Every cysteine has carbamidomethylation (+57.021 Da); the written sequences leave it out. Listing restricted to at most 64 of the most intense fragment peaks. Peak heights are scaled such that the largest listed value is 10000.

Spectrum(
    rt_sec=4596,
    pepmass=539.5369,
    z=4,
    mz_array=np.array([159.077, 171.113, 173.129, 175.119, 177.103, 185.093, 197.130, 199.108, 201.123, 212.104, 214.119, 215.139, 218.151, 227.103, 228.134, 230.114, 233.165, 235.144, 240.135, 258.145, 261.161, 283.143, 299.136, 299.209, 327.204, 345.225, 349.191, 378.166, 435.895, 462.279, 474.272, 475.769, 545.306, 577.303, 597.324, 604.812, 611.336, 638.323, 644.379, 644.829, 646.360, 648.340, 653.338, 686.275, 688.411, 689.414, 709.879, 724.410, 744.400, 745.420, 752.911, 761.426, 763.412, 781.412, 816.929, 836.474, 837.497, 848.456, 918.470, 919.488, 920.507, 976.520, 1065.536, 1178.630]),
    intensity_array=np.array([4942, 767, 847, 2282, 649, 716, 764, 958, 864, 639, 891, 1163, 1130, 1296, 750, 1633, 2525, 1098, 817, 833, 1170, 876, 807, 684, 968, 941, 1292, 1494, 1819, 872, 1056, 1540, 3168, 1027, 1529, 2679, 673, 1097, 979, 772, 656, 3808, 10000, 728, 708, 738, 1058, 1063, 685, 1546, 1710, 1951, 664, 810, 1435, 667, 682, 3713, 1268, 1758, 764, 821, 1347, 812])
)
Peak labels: 653.34: y12 2+; 604.81: y11 2+; 233.17: a2; 175.12: y1; 435.90: y12 3+; 475.77: y9 2+; 378.17: internal YVD; 816.93: y15 2+; 261.16: b2; 638.32: b5; 709.88: y13 2+; 644.83: y12-NH3 2+; 228.13: internal AVG
Match: FIYVDVLPEEAVGHARPSR
Conf.: probable
PTMs: none; Elemental formula: C98H151N27O28; Monoisotopic mass: 2154.1222 Da; Precursor mass error: -1.7 ppm; Intensity explained: 32%; Bond coverage: 8 of 18; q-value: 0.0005; Source protein: SAM and SH3 domain-containing protein 3 (SASH3, O75995); Species: Homo sapiens; Neutral mass: 2154.118 Da

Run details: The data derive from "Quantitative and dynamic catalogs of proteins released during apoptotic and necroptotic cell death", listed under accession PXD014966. The sample derives from Homo sapiens. Urea denaturation and sonication, DTT reduction, iodoacetamide alkylation, LysC/trypsin overnight digestion, C18 StageTip cleanup; label-free LC-MS/MS on Orbitrap instruments. Sample details: time: 7 h; method: label-free. Protease used: trypsin. Fragmented using HCD.